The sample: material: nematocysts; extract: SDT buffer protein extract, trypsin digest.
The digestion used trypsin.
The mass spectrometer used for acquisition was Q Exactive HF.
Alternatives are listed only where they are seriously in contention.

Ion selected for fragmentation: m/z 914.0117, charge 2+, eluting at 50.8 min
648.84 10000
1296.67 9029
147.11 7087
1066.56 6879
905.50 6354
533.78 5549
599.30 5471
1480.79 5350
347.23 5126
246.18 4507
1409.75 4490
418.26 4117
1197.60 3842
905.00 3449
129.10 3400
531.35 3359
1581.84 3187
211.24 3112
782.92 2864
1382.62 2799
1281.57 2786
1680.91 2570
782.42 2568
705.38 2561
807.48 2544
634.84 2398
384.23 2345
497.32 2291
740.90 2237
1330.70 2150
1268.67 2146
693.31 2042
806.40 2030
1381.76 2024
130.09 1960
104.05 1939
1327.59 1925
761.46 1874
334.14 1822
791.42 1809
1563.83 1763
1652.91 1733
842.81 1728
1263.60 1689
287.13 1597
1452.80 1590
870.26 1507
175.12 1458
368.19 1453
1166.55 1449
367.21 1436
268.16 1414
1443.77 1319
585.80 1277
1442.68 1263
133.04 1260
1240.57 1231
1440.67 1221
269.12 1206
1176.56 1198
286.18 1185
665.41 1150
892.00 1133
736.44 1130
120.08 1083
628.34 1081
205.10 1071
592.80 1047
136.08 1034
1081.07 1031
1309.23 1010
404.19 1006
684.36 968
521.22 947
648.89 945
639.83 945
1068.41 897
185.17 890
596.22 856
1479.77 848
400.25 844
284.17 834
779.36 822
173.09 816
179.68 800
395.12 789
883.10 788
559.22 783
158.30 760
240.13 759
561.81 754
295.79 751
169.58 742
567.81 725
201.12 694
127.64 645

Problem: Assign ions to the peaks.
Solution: 147.11 y(1), 246.18 y(2), 347.23 y(3), 418.26 y(4), 531.35 y(5), 761.46 y(7), 1330.70 y(14), 1443.77 y(15), 384.23 b(3), 497.32 b(4), 665.41 b(6), 736.44 b(7), 807.48 b(8), 1066.56 b(11), 533.78 b(11)++, 1197.60 b(12), 599.30 b(12)++, 1296.67 b(13), 648.84 b(13)++, 1409.75 b(14), 705.38 b(14)++, 1480.79 b(15), 740.90 b(15)++, 1581.84 b(16), 791.42 b(16)++, 1680.91 b(17), 129.10 y(1)-H2O, 130.09 y(1)-NH3, 400.25 y(4)-H2O, 367.21 b(3)-NH3, 639.83 b(13)-H2O++, 1563.83 b(16)-H2O, 782.42 b(16)-H2O++, 1268.67 a(13), 1381.76 a(14), 1452.80 a(15), 1652.91 a(17), 905.00 parent-H2O++, 905.50 parent-NH3++, 173.09 int(AT), 201.12 int(TV), 240.13 int(PAA), 268.16 int(LAT-H2O), 286.18 int(LAT), 287.13 int(AASG), 104.05 imm M, 782.92 b(16)-H2O++ isotope

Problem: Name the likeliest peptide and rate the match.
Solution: LNRLPAAASGDMVLATVK
Probability correct: 99%

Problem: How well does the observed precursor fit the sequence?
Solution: The calculated m/z comes out at 914.0115, for an error of +0.2 ppm.

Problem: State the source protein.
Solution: Large ribosomal subunit protein uL14 (LOC116295442, A0A6P8HUQ6, Actinia tenebrosa), residues 49 to 66.